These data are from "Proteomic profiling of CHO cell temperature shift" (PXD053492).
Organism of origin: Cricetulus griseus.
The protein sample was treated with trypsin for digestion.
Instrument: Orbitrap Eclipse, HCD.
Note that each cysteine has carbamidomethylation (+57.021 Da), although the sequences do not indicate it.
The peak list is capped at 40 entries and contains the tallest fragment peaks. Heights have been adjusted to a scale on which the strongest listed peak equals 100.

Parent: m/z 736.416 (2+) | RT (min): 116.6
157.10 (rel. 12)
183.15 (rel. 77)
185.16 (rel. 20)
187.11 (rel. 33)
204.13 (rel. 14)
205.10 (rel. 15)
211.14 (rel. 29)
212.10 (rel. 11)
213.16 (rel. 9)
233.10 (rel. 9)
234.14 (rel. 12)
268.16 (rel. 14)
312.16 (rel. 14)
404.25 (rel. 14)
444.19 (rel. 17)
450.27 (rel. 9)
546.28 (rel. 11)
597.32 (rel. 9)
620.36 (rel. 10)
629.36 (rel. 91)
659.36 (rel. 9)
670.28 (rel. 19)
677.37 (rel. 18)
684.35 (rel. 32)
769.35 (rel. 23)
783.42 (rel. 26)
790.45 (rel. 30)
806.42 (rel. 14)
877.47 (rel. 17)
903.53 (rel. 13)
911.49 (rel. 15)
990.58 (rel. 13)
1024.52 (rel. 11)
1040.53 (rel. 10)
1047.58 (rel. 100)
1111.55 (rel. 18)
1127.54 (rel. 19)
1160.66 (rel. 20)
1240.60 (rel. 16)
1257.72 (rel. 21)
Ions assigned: y2 (204.13), y4 (404.25), y6 (677.37), y7 (790.45), y8 (903.53), y9 (990.58), y10 (1047.58), y11 (1160.66), y12 (1257.72), y12(2+) (629.36), b3 (312.16), y6-H2O (659.36), y12-H2O(2+) (620.36), a2 (187.11), int. VG (157.10), int. PI-CO (183.15), int. PI (211.14), int. PIG (268.16)
Plausible peptides:
1) DVPIGSIICITVGK - 90%
Modified residues: only the fixed ones | Neutral mass: 1470.817 Da
Looks chimeric with: LVPNMTPEVVSEQVSSYLSK (3+), giving b2 (213.16), y2 (234.14), y5 (597.32), y6 (684.35), y7 (783.42), y8 (911.49), y9 (1040.53)